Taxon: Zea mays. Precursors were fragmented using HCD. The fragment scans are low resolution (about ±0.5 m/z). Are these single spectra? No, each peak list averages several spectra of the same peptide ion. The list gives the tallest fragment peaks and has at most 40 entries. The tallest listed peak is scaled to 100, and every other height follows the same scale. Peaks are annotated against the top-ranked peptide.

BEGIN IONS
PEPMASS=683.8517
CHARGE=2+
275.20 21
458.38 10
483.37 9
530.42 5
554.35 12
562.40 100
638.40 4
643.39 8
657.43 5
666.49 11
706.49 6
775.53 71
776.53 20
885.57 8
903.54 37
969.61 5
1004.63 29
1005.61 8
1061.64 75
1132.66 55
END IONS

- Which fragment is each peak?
  y2: 275.20
y4-NH3: 458.38
y5: 562.40
y6-H2O: 643.39
b7: 706.49
y7: 775.53
y7 isotope: 776.53
y8-H2O: 885.57
y8: 903.54
y9: 1004.63
y9 isotope: 1005.61
y10: 1061.64
y11: 1132.66

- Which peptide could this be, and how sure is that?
  SFAGTQNVSSLQK [99%]

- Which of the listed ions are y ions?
  y2, y5, y7, y8, y9, y10 and y11.

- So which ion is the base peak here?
  The signal at m/z 562.40 corresponds to y5, namely the last 5 residues (SSLQK), charge 1+.